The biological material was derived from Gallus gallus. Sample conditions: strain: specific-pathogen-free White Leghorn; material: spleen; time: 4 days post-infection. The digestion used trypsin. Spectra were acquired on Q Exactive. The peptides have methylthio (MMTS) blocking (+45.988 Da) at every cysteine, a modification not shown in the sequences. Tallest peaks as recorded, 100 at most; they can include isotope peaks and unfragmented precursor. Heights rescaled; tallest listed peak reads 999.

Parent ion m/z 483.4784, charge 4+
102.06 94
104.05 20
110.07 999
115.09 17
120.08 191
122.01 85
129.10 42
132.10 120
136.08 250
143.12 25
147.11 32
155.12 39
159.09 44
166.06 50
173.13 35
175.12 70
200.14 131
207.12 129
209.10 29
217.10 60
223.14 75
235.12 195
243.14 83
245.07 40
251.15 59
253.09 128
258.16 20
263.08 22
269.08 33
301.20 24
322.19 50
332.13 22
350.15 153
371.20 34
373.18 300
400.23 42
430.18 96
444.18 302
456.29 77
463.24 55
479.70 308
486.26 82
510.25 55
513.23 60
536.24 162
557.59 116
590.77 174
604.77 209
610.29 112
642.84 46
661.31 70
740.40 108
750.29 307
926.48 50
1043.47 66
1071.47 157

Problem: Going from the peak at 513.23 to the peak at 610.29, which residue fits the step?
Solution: The residue mass of proline (P) is 97.05, which matches the gap of 97.06.

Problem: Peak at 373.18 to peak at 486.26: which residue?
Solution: Difference 113.08, in line with leucine or isoleucine (L/I) (residue mass 113.08).

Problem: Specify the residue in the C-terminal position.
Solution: The residue is leucine or isoleucine (L/I).

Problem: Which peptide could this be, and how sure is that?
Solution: RTDLCDHALHLPHDEL, confident, 99%

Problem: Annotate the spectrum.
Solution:
- y1, 132.10
- y4, 513.23
- y5, 610.29
- b2, 258.16
- b3, 373.18
- b4, 486.26
- b6, 750.29
- b7^2, 444.18
- b8^2, 479.70
- b9, 1071.47
- b9^2, 536.24
- b10^2, 604.77
- b11^2, 661.31
- b14^3, 557.59
- y2-18, 243.14
- b4-17^2, 235.12
- int(HA), 209.10
- int(DE), 245.07
- int(LH), 251.15
- int(DH), 253.09
- int(HAL), 322.19
- int(PHD), 350.15
- immonium E, 102.06
- immonium H, 110.07